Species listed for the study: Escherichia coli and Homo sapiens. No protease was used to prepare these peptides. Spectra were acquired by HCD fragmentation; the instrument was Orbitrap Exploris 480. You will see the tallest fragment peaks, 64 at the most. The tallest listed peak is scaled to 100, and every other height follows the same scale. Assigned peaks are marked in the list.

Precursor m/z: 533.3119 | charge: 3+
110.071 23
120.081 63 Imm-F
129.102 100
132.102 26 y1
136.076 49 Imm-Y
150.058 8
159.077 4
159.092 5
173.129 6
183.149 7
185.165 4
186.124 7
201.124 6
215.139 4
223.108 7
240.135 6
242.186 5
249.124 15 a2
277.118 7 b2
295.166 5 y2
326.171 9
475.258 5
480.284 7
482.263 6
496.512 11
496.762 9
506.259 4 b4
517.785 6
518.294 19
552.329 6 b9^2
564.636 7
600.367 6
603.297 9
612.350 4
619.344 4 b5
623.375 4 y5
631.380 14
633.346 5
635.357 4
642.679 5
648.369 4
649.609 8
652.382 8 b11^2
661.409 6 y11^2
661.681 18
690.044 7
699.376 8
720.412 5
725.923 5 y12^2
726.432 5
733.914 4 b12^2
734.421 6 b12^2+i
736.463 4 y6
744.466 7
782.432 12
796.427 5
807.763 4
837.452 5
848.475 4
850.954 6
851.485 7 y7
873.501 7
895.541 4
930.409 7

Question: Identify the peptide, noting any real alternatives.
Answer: FEKTLKDLKLSYL [firm]

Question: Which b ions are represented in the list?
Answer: b2, b4, b5, b9, b11 and b12.